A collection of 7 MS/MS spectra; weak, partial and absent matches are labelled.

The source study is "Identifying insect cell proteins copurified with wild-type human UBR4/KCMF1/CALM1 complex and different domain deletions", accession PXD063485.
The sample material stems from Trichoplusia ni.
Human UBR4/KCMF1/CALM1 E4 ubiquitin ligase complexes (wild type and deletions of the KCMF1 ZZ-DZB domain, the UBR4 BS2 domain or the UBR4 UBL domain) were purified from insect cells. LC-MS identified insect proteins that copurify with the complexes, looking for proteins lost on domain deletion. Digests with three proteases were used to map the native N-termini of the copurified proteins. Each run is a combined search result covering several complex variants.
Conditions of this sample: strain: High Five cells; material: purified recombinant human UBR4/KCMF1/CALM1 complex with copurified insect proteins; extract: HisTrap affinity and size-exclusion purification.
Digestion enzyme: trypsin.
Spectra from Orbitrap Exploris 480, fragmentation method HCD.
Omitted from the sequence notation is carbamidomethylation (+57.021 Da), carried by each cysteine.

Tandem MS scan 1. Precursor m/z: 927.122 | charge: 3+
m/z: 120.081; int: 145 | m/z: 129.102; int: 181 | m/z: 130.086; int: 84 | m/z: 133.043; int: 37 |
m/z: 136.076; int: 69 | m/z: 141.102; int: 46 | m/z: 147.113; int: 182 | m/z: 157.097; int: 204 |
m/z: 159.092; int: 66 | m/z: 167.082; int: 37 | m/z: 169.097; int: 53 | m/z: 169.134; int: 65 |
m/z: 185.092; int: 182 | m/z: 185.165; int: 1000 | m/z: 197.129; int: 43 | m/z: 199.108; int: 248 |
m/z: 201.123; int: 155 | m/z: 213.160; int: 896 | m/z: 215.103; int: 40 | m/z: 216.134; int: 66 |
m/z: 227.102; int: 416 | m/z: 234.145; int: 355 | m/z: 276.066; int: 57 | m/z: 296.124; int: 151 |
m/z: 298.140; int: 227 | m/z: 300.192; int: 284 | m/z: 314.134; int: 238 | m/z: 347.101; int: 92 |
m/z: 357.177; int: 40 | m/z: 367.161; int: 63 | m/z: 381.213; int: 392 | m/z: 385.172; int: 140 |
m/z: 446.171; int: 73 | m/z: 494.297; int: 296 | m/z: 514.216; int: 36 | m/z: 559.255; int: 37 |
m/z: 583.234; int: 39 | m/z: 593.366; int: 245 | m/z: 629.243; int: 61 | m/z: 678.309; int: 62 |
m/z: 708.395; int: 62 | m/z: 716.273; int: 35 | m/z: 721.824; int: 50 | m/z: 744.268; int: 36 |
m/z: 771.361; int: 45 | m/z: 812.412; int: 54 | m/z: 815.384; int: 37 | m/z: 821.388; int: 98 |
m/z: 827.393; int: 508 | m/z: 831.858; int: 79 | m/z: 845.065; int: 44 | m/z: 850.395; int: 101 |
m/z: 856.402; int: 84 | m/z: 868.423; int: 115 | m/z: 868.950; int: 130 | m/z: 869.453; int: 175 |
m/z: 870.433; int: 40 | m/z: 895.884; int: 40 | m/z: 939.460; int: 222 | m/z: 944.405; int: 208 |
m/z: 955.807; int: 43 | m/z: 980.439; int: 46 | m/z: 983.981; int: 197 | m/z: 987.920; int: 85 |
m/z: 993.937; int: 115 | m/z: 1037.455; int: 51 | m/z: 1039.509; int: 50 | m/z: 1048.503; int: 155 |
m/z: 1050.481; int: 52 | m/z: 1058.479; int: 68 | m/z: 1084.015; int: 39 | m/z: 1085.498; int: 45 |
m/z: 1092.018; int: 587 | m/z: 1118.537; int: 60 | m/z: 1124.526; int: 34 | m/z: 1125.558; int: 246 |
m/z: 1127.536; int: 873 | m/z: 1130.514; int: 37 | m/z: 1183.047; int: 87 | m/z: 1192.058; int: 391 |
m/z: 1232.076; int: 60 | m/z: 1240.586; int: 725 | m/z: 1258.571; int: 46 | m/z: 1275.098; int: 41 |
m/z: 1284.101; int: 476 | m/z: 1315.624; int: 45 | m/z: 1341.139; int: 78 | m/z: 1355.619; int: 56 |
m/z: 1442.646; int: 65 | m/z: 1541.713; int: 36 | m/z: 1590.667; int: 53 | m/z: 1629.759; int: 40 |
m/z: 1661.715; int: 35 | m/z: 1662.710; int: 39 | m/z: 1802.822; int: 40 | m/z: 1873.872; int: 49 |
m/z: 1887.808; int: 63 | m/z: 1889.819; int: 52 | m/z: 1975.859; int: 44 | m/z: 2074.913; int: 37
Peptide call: no confident match

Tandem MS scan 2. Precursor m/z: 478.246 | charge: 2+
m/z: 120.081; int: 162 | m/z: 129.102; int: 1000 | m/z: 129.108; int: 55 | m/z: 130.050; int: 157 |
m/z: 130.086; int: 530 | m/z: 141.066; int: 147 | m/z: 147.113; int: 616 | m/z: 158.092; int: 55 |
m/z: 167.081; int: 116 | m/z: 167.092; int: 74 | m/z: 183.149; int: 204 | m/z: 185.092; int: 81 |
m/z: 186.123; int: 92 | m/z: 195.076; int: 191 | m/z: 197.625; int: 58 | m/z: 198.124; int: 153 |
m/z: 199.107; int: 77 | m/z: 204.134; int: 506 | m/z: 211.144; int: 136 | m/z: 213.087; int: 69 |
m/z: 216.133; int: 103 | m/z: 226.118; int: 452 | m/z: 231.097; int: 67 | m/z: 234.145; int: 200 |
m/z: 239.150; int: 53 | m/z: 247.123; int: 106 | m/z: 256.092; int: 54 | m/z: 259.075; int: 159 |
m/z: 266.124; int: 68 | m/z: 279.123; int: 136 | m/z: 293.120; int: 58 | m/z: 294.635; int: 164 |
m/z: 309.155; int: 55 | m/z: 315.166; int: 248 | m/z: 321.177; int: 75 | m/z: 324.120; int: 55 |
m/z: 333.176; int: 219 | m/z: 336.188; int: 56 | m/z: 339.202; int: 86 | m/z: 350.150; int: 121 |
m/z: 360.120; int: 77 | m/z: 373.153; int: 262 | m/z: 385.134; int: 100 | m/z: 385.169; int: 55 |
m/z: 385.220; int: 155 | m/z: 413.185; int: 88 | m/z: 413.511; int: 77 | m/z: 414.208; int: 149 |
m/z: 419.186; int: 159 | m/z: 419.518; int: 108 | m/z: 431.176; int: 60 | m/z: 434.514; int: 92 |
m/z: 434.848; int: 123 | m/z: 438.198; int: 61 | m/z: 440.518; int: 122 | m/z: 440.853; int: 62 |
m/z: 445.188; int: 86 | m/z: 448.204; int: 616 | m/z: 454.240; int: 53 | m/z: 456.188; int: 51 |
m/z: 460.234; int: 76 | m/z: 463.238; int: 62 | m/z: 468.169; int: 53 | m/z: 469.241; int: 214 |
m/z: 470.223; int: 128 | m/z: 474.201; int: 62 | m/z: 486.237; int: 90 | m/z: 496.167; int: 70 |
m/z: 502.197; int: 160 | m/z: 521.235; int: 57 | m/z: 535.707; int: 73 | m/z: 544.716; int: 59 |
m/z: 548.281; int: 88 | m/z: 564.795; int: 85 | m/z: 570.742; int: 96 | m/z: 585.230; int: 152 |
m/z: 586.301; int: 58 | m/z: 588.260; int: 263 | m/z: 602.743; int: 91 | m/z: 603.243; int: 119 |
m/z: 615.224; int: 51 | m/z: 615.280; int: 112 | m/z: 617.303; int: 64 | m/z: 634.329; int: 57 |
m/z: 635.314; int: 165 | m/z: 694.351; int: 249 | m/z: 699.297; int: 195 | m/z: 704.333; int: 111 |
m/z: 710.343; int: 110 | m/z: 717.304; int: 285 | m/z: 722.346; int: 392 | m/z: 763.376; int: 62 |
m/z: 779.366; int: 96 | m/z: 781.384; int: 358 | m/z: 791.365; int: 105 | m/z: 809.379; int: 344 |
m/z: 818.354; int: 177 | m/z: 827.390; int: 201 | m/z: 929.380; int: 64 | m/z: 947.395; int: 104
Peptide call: [+42.0106]-SVRYSSSK (85%)
Fragment ions: 129.10 -> y1-H2O | 147.11 -> y1 | 130.09 -> y1-NH3 | 722.35 -> b6 | 781.38 -> a7 | 809.38 -> b7 | 694.35 -> a6 | 469.24 -> prec-H2O++ | 234.15 -> y2 | 635.31 -> b5 | 130.05 -> b1 | 385.22 -> b3 | 704.33 -> b6-H2O | 710.34 -> y6-NH3 | 791.37 -> b7-H2O | 216.13 -> y2-H2O | 548.28 -> b4 | 321.18 -> y3 | 617.30 -> b5-H2O | 309.16 -> b5-H2O++

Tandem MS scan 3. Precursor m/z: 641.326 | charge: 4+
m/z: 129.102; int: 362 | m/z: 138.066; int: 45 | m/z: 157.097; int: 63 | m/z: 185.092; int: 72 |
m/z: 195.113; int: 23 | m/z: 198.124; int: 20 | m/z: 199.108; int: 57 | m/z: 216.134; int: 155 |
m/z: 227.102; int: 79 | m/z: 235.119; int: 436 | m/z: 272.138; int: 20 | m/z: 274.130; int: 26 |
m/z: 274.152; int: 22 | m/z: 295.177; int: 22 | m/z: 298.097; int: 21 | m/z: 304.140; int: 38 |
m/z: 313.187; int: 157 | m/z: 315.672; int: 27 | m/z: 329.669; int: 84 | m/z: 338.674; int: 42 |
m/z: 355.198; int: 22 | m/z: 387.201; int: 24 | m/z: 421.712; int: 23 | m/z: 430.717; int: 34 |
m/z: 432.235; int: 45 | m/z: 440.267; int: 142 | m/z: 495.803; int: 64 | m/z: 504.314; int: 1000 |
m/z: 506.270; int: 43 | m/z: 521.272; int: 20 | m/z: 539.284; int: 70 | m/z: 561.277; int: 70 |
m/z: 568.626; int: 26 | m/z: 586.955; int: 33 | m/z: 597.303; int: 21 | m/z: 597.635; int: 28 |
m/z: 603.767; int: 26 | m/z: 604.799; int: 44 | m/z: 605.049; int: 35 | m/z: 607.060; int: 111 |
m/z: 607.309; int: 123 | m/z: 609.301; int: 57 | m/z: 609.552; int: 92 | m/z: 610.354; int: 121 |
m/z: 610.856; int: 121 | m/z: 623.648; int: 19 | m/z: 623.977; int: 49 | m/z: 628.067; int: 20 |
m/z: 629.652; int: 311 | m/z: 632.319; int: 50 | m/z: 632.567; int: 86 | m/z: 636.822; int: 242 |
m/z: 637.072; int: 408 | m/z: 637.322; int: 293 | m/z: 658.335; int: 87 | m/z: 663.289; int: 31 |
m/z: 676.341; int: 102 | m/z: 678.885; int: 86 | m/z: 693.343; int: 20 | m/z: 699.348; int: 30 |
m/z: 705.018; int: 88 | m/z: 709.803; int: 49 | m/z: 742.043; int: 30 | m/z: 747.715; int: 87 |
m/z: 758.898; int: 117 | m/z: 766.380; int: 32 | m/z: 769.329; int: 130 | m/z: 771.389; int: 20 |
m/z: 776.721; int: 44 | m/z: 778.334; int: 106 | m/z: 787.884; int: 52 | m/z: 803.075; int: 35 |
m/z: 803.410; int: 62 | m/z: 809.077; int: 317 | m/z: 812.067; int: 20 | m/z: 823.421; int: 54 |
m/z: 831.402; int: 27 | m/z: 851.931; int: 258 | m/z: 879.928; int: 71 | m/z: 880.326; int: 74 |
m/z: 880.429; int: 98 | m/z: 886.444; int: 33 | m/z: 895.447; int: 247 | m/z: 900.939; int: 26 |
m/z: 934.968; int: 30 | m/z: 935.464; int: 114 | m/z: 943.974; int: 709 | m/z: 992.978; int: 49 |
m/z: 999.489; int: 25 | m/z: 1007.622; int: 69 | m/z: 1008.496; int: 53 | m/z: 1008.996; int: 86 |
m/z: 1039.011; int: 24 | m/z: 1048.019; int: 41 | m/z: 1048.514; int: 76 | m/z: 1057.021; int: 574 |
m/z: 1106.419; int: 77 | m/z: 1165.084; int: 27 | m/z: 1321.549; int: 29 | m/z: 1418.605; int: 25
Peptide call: HPSKPEPSGECHPDLRLRGHQK (99%)
Fragment ions: 504.31 -> y8++ | 943.97 -> y16++ | 1057.02 -> y18++ | 235.12 -> b2 | 637.07 -> prec-NH3++++ | 129.10 -> y1-H2O | 809.08 -> y21+++ | 629.65 -> y16+++ | 637.32 -> prec-NH3++++ M+1 | 851.93 -> y14++ | 895.45 -> y15++ | 636.82 -> prec-H2O++++ | 313.19 -> internal-PSK | 216.13 -> internal-SK | 769.33 -> b14-H2O++ | 607.31 -> y21++++ M+1 | 610.86 -> y10++ M+1 | 610.35 -> y10++ | 758.90 -> y12++ | 935.46 -> y16-NH3++ | 607.06 -> y21++++ | 778.33 -> b14++ | 676.34 -> b6 | 705.02 -> y18+++ | 747.72 -> y19+++ | 658.34 -> b6-H2O | 678.89 -> y11++ | 1009.00 -> y17++ M+1 | 329.67 -> b6-H2O++ | 227.10 -> internal-PE | 1048.51 -> y18-NH3++ | 185.09 -> internal-PS | 539.28 -> internal-PSKPE | 1007.62 -> y8 | 495.80 -> y8-NH3++ | 157.10 -> internal-PS-CO | 199.11 -> internal-PE-CO | 823.42 -> y13++ | 1008.50 -> y17++ | 432.24 -> b4-H2O | 776.72 -> y20+++ | 506.27 -> y12+++ | 338.67 -> b6++ | 1048.02 -> y18-H2O++ | 304.14 -> b3-H2O | 430.72 -> b8++ | 886.44 -> y15-H2O++ | 663.29 -> b12-H2O++ | 934.97 -> y16-H2O++ | 597.64 -> y15+++ M+1 | 603.77 -> b11++ | 999.49 -> y17-H2O++ | 387.20 -> b7++ | 1039.01 -> b18-NH3++ | 421.71 -> b8-H2O++ | 295.18 -> internal-PSK-H2O | 355.20 -> internal-KPE | 274.15 -> b5++ | 298.10 -> internal-CH | 597.30 -> y15+++ | 198.12 -> internal-SK-H2O

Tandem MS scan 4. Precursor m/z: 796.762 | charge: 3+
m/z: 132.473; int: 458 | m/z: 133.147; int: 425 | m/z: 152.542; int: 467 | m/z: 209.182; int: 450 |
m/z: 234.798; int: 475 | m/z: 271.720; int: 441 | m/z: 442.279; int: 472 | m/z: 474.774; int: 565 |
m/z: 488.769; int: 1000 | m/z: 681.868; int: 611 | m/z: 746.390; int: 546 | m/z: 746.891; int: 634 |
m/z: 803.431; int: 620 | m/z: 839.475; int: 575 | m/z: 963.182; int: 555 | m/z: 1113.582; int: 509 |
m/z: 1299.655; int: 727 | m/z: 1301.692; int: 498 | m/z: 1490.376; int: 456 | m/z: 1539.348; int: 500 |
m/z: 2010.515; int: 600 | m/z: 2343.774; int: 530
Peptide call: VLRAAEQAHLWSELVFLYDK (90%)
Fragment ions: 488.77 -> b9++ | 1299.66 -> y10 | 746.89 -> b13++ M+1 | 681.87 -> b12++ | 839.48 -> b8 | 746.39 -> b13++ | 1113.58 -> y9

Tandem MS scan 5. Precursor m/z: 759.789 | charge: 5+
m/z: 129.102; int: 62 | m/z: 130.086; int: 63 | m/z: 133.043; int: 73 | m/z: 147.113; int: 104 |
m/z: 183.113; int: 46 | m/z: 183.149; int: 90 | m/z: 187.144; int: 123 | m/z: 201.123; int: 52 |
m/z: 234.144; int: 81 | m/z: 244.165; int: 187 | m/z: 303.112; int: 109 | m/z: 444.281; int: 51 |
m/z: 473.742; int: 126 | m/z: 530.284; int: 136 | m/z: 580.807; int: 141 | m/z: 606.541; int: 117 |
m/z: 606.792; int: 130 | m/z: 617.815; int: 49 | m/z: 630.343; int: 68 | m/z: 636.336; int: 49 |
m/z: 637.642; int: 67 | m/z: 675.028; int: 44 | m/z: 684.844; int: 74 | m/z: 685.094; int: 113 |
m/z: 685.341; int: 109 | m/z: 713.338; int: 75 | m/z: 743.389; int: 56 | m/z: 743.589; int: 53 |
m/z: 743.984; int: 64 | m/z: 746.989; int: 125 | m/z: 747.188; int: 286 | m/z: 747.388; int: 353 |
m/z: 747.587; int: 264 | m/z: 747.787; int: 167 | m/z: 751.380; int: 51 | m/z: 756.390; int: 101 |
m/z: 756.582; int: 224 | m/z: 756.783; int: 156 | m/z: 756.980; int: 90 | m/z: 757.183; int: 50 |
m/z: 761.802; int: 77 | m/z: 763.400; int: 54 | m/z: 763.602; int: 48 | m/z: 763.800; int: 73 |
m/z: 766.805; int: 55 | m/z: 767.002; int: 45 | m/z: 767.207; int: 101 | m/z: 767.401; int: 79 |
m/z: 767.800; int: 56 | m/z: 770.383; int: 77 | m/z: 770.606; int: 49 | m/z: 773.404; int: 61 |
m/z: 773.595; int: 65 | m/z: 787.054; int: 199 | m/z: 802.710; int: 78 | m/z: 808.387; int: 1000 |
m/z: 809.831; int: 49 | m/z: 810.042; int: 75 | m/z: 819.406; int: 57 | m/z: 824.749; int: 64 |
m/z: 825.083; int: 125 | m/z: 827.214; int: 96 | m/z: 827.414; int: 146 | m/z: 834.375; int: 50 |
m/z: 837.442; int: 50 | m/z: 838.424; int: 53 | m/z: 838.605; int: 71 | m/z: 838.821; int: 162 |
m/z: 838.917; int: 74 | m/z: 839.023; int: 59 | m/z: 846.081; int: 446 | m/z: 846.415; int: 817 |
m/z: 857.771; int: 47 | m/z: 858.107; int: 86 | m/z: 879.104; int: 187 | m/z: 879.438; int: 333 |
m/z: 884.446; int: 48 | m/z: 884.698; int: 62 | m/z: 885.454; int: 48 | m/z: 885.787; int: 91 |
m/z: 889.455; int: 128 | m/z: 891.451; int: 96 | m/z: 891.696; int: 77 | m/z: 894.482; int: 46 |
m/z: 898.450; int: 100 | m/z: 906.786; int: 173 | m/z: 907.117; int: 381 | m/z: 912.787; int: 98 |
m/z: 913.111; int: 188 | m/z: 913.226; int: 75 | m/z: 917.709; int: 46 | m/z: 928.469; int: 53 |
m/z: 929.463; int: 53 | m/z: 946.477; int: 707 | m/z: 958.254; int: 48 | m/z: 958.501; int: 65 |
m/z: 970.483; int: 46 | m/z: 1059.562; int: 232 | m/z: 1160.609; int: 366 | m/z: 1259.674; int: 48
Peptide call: RHRNM[+15.9949]SVHLSPCFRDVELGDIVTIGECRPLSK (90%)
Fragment ions: 808.39 -> b20+++ | 846.42 -> b21+++ M+1 | 946.48 -> y8 | 846.08 -> b21+++ | 1160.61 -> y10 | 747.39 -> prec-CH4SO^5 M+2 | 879.44 -> b7-H2O | 747.19 -> prec-CH4SO^5 M+1 | 747.59 -> prec-CH4SO^5 M+3 | 1059.56 -> y9 | 879.10 -> b22+++ | 580.81 -> y10++ | 530.28 -> y9++ | 889.46 -> y7 | 473.74 -> y8++ | 746.99 -> prec-CH4SO^5 | 147.11 -> y1 | 912.79 -> b23+++ | 234.14 -> y2 | 713.34 -> b17+++ | 133.04 -> imm. C(cam) | 630.34 -> y11++ | 130.09 -> y1-NH3 | 129.10 -> y1-H2O | 743.39 -> y6-NH3 | 928.47 -> y8-H2O | 444.28 -> y4 | 617.82 -> b10++ | 885.45 -> y16-NH3++ | 1259.67 -> y11

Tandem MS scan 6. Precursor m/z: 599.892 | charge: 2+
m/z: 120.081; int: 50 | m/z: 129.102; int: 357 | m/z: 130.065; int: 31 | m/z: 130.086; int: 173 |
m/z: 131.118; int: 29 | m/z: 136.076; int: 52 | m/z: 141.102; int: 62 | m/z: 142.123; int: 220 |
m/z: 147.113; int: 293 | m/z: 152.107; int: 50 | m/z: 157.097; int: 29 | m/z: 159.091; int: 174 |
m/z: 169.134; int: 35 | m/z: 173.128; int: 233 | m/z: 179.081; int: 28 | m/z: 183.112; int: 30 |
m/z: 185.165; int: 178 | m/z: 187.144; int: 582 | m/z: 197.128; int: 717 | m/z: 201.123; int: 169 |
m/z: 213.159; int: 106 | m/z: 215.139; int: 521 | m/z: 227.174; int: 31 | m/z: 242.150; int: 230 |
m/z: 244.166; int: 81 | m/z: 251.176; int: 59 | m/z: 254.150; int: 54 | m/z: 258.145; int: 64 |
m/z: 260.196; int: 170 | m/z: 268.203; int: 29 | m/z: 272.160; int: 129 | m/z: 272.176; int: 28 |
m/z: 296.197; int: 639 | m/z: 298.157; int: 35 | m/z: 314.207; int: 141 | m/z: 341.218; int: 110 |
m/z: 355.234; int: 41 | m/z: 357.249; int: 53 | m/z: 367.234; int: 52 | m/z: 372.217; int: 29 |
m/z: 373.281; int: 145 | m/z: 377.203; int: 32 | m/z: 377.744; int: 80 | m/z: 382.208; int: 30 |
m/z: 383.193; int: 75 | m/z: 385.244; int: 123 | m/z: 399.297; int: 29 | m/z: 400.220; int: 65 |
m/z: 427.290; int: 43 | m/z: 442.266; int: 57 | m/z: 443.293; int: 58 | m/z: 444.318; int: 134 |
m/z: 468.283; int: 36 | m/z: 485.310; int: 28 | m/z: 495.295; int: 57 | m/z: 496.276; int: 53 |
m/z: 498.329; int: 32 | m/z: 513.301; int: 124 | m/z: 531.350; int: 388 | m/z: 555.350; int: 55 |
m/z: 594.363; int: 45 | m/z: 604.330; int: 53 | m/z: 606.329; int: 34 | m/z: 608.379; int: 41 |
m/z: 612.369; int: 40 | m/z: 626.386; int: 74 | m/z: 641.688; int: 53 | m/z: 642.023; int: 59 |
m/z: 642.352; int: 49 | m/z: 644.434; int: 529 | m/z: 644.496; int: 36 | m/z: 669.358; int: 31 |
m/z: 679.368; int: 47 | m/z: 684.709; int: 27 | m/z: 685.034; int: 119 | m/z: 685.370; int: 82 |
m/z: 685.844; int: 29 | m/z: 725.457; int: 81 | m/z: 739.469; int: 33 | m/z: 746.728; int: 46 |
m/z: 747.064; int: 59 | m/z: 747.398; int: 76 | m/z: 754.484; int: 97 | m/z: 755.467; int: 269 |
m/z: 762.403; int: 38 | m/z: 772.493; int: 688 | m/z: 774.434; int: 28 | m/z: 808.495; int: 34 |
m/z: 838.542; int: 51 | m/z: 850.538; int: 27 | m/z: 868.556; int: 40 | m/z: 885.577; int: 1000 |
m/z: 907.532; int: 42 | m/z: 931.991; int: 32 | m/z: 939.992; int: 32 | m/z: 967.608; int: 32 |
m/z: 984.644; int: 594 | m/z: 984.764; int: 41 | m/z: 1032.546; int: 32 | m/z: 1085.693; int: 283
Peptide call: ITVLQLSALLK (99%)
Fragment ions: 885.58 -> y8 | 197.13 -> b2-H2O | 772.49 -> y7 | 296.20 -> b3-H2O | 984.64 -> y9 | 187.14 -> a2 | 644.43 -> y6 | 215.14 -> b2 | 531.35 -> y5 | 129.10 -> y1-H2O | 147.11 -> y1 | 1085.69 -> y10 | 755.47 -> b7 | 173.13 -> internal-TV-CO | 242.15 -> internal-LQ | 185.17 -> internal-VL-CO | 130.09 -> y1-NH3 | 260.20 -> y2 | 201.12 -> internal-TV | 373.28 -> y3 | 314.21 -> b3 | 444.32 -> y4 | 272.16 -> internal-LSA | 385.24 -> internal-LSAL | 341.22 -> internal-VLQ | 213.16 -> internal-VL | 754.48 -> y7-H2O | 377.74 -> y7-H2O++ | 400.22 -> internal-QLSA | 443.29 -> y8++ | 442.27 -> internal-TVLQ | 555.35 -> b5 | 254.15 -> internal-LSA-H2O | 427.29 -> b4 | 355.23 -> internal-LQL | 868.56 -> y8-NH3 | 808.50 -> b8-H2O | 227.17 -> internal-LL | 183.11 -> internal-TV-H2O | 399.30 -> a4

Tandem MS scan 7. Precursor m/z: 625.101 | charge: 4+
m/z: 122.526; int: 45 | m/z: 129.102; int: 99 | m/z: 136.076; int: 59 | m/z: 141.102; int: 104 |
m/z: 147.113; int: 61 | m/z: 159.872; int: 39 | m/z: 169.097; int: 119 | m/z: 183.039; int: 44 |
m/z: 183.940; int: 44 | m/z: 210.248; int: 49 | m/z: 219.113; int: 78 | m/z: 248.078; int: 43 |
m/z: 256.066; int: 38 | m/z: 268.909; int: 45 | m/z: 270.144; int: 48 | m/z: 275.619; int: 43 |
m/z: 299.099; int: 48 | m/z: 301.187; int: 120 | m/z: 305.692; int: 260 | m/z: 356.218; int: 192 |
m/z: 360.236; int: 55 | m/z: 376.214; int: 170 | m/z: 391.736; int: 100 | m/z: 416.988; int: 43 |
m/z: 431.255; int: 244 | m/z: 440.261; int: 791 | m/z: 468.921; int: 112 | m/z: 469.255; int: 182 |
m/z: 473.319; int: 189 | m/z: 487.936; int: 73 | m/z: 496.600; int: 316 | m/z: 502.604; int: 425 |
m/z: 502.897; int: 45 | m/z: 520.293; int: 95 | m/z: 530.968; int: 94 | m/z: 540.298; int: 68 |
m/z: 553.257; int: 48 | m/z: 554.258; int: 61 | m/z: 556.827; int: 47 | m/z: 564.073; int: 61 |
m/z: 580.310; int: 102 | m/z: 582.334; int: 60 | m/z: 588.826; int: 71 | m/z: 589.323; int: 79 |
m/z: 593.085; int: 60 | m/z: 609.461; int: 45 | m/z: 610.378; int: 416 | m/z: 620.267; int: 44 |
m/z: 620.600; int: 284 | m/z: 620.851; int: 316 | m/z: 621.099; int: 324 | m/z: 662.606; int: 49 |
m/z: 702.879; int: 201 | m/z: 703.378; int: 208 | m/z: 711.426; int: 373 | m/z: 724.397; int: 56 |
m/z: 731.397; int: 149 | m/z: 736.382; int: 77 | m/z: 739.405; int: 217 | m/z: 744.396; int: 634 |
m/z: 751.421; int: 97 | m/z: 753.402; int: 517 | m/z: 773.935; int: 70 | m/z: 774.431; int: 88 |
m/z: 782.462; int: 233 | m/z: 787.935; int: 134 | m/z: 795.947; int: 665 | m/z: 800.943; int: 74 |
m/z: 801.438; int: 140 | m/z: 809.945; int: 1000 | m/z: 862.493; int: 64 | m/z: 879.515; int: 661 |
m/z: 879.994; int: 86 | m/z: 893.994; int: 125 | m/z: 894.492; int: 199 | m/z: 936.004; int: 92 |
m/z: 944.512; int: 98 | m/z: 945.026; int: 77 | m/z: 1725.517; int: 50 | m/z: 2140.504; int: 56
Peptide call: HRELFLSRHVETLPATHIRGK (99%)
Fragment ions: 809.95 -> b13++ | 440.26 -> y8++ | 879.52 -> y8 | 744.40 -> b12-H2O++ | 753.40 -> b12++ | 502.60 -> b12+++ | 610.38 -> y5 | 711.43 -> y6 | 621.10 -> prec-NH3++++ M+1 | 620.85 -> prec-NH3++++ | 620.60 -> prec-H2O++++ | 305.69 -> y5++ | 431.26 -> y8-H2O++ | 782.46 -> y7 | 703.38 -> b11++ M+1 | 702.88 -> b11++ | 894.49 -> b15++ M+1 | 356.22 -> y6++ | 473.32 -> y4 | 469.26 -> b11+++ M+1 | 801.44 -> b13-NH3++ | 893.99 -> b15++ | 169.10 -> internal-PA | 468.92 -> b11+++ | 141.10 -> internal-PA-CO | 580.31 -> b9-NH3++ | 391.74 -> y7++ | 129.10 -> y1-H2O | 944.51 -> b16++ | 520.29 -> b8++ | 936.00 -> b16-NH3++ | 589.32 -> b9++ M+1 | 800.94 -> b13-H2O++ | 588.83 -> b9++ | 540.30 -> b13+++ | 862.49 -> y8-NH3 | 147.11 -> y1 | 360.24 -> y3 | 270.14 -> internal-PAT